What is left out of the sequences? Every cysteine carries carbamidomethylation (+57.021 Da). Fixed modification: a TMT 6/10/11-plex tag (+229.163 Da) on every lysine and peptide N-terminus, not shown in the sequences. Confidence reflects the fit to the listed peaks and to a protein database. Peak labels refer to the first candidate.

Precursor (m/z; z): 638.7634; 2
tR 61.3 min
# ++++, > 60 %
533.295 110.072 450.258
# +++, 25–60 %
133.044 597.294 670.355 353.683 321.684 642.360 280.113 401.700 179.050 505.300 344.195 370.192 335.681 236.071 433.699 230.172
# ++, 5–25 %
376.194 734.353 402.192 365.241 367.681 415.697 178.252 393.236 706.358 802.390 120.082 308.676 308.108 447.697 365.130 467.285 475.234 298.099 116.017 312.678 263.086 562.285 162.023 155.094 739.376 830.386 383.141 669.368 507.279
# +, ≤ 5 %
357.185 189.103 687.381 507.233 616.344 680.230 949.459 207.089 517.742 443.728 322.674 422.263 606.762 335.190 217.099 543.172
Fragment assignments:
- 179.05: y1
- 236.07: y2
- 383.14: y3
- 543.17: y4
- 680.23: y5
- 393.24: b1
- 450.26: b2
- 597.29: b3
- 734.35: b4
- 367.68: b4++
- 447.70: b5++
- 365.13: y3-H2O
- 533.30: b3-CH4SO
- 670.36: b4-CH4SO
- 830.39: b5-CH4SO
- 365.24: a1
- 422.26: a2
- 706.36: a4
- 606.76: precursor-CH4SO++
- 110.07: imm H
- 120.08: imm F
- 133.04: imm C(cam)
- 230.17: intact tag
Call: YGM[Oxidation]HCFGC
How sure: 99%
Chemical formula: C51[13C]4H78N13[15N]O15S3
Calculated monoisotopic mass: 1275.5038 Da
Intensity explained: 51%
Backbone bonds with an ion: 7 of 7
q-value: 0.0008
Protein match: DUF1858 domain-containing protein (Dhaf_1071, B8FZQ7)
Protein positions: 25-32
Organism: Desulfitobacterium hafniense
Precursor neutral mass: 1275.512 Da
Termini: one end was not made by the enzyme
Residues the ladder does not order: none

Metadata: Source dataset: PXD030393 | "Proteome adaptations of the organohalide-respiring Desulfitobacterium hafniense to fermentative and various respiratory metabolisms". Organism of origin: Desulfitobacterium hafniense DCB-2. Sample conditions: strain: DCB-2; material: cells; extract: OFF-Gel peptide fraction; fraction: 09. Protease used: trypsin. Fragment spectra were generated by HCD and measured on Orbitrap Fusion Lumos.